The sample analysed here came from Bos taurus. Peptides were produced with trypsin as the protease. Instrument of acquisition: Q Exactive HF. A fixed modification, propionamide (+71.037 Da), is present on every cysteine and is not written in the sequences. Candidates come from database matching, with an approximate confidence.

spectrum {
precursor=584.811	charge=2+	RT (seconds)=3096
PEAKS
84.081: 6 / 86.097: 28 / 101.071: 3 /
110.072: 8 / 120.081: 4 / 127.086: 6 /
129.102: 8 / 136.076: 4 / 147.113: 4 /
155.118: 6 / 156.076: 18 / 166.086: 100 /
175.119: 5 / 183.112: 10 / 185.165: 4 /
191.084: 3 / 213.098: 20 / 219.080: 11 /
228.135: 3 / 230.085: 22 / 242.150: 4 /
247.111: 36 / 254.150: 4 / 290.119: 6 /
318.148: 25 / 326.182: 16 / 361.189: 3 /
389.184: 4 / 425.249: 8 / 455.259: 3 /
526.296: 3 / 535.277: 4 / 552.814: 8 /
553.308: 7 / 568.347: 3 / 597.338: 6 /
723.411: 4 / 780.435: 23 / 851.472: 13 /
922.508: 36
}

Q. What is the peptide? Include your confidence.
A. VM(ox)AAGGLQVLGH - high, 99%

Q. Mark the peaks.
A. 247.11 -> b2; 922.51 -> y10; 86.10 -> Imm-L/I; 318.15 -> b3; 780.44 -> y8; 213.10 -> y2; 156.08 -> y1; 326.18 -> y3; 851.47 -> y9; 219.08 -> int. M(ox)A; 183.11 -> b2-CH4SO; 425.25 -> y4; 110.07 -> Imm-H; 552.81 -> p-CH4SO++; 553.31 -> y5; 290.12 -> int. M(ox)AA; 389.18 -> b4; 535.28 -> y11++; 723.41 -> y7; 242.15 -> int. LQ; 254.15 -> b3-CH4SO; 228.14 -> int. QV; 191.08 -> int. M(ox)A-CO; 101.07 -> Imm-Q; 361.19 -> a4

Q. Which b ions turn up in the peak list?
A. b2, b3 and b4.

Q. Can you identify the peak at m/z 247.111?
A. That peak, m/z 247.111, is b2: the first 2 residues (VM), charge 1+.

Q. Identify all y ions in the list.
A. y1, y2, y3, y4, y5, y7, y8, y9, y10 and y11.